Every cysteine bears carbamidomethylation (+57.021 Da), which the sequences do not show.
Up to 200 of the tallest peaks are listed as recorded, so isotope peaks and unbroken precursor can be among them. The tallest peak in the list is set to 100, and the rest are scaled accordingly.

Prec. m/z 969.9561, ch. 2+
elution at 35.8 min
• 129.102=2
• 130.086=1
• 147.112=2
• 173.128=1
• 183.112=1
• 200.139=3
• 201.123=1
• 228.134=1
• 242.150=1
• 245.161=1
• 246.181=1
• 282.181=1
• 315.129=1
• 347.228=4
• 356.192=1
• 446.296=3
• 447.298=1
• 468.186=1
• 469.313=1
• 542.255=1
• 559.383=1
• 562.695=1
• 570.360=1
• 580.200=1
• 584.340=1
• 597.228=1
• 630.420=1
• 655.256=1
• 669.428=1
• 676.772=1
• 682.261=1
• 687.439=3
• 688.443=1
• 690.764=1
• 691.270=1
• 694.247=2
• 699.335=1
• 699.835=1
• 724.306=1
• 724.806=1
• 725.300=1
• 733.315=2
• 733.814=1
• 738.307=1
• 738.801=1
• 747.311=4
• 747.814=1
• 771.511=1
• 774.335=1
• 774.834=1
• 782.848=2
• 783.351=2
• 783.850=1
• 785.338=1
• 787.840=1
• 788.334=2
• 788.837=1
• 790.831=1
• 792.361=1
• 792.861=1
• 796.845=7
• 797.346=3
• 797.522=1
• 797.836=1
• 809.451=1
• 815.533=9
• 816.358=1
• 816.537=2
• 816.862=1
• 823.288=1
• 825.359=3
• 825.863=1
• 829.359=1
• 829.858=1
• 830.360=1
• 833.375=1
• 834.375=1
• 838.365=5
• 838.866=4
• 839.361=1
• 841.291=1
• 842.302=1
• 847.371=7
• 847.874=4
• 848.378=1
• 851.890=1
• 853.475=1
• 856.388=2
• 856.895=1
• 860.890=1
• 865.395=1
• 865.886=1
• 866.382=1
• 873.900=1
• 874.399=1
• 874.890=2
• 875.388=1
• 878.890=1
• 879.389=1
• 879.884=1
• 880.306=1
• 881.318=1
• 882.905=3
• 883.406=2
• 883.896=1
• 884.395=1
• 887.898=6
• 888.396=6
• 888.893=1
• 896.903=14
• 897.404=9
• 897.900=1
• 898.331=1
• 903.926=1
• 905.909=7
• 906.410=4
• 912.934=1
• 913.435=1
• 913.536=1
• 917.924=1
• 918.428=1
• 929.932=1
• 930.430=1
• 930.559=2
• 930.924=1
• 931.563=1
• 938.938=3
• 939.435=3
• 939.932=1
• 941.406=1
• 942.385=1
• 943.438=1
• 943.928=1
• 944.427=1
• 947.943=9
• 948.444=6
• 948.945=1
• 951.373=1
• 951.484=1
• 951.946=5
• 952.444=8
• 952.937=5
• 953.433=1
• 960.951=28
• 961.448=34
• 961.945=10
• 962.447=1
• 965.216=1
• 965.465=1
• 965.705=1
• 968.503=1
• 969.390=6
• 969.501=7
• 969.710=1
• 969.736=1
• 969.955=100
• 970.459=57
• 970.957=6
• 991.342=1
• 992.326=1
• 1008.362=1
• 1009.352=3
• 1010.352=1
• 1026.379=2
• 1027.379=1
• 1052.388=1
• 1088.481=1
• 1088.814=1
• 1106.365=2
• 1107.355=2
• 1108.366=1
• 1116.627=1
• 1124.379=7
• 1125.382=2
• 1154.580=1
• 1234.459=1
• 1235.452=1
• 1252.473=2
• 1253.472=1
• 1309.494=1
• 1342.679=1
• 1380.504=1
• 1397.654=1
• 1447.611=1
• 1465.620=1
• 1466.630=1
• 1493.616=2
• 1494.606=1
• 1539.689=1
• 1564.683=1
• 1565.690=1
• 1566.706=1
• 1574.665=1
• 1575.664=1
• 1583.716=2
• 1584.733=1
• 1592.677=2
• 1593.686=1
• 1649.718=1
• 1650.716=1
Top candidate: unidentified

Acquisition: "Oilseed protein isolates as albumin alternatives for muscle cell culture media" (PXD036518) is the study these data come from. The sample: organism: Glycine max; material: soybean protein isolate; extract: alkaline extraction, acid precipitation, soluble at pH 7.2, ultrafiltration 3 kDa. Digestion of the proteins employed trypsin. MS instrument: Orbitrap Exploris 480 | fragmentation: HCD.